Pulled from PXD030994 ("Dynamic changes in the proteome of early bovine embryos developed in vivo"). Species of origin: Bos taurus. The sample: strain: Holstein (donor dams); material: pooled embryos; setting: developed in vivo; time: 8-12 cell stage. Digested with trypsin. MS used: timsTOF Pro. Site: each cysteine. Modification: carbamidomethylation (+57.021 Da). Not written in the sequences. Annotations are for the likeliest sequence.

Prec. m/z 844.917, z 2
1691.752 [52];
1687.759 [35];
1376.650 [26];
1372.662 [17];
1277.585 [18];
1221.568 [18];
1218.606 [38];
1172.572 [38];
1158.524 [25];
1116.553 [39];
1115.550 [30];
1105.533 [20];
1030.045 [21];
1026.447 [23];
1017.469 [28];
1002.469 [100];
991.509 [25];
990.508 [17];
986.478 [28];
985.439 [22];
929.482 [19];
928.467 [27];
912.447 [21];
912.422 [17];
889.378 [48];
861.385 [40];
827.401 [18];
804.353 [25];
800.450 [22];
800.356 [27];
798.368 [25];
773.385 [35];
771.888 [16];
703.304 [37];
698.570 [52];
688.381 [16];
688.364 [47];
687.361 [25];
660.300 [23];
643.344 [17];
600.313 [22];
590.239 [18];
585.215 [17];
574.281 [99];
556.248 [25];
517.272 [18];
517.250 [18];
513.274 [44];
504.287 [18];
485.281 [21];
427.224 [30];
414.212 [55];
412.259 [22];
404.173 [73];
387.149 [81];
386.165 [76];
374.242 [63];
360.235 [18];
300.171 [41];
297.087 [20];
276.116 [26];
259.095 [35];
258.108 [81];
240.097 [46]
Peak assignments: 276.116 is y2 +QE; 404.173 is y3 +Q; 517.272 is y4 +I; 574.281 is y5 +G; 687.361 is y6 +L; 800.450 is y7 +L; 929.482 is y8 +E; 300.171 is b2 +LW; 414.212 is b3 +N; 513.274 is b4 +V; 600.313 is b5 +S; 889.378 is b7 +CE; 1002.469 is b8 +L; 1115.550 is b9 +L; 1172.572 is b10 +G; 258.108 is y2-H2O; 259.095 is y2-NH3; 386.165 is y3-H2O; 387.149 is y3-NH3; 1158.524 is y10-H2O; 1372.662 is y12-NH3; 985.439 is b8-NH3; 861.385 is a7; 1116.553 is b9 isotope
Top candidate: LWNVSCELLGIQQE (99%)
Molecular formula: C74H117N19O24S | Explained intensity: 50% | Bonds covered: 11 of 13 | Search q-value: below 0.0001